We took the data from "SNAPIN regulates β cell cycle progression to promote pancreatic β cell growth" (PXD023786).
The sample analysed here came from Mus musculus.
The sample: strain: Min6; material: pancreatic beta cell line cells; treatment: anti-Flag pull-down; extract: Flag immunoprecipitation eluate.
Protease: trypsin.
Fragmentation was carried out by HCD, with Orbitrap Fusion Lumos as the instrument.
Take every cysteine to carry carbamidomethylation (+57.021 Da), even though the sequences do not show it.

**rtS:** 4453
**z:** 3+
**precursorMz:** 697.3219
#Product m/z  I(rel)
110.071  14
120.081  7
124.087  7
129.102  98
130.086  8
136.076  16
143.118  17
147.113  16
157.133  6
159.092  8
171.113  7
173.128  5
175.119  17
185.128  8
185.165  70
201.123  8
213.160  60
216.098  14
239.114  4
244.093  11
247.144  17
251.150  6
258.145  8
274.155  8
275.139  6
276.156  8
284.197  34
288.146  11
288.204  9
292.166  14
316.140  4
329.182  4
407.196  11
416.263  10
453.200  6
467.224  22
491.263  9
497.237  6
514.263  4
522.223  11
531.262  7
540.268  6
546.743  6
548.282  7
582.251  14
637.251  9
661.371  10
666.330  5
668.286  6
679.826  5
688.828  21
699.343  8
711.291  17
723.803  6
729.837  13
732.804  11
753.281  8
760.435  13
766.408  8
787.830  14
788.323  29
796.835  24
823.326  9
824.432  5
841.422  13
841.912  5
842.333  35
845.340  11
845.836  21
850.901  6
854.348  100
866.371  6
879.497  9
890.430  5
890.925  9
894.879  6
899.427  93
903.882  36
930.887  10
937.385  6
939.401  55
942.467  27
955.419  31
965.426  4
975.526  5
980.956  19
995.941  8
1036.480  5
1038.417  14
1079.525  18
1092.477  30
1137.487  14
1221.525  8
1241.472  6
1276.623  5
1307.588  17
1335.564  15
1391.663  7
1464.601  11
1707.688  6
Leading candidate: VLAVN[+0.9840]QENEHLMEDYER - secure, 99%
Mods: deamidation on N5
Formula: C88H136N24O33S
Theoretical neutral mass: 2088.9422 Da
Mass error: +0.8 ppm
Protein match: Alpha-actinin-4 (Actn4, P57780)
Protein's organism: Mus musculus
Precursor neutral mass: 2088.944 Da
Residues whose order the peaks leave open: Y15-E16
Annotated peaks: 110.071 imm H, 136.076 imm Y, 143.118 AV-CO internal, 157.133 LA-CO internal, 171.113 AV internal, 175.119 y1, 185.128 LA internal, 185.165 a2, 213.160 b2, 216.098 N[+0.9840]Q-CO internal, 244.093 N[+0.9840]Q internal, 251.150 HL internal, 284.197 b3, 467.224 y3, 546.743 y8²⁺, 582.251 y4, 668.286 y10²⁺, 711.291 y5, 723.803 y11-H2O²⁺, 732.804 y11²⁺, 787.830 y12-H2O²⁺, 788.323 y12-NH3²⁺, 796.835 y12²⁺, 842.333 y6, 845.340 y13-H2O²⁺, 845.836 y13-NH3²⁺, 854.348 y13²⁺, 894.879 y14-H2O²⁺, 903.882 y14²⁺, 930.887 y15-NH3²⁺, 939.401 y15²⁺, 955.419 y7, 995.941 y16²⁺, 1092.477 y8, 1221.525 y9, 1335.564 y10, 1464.601 y11, 1707.688 y13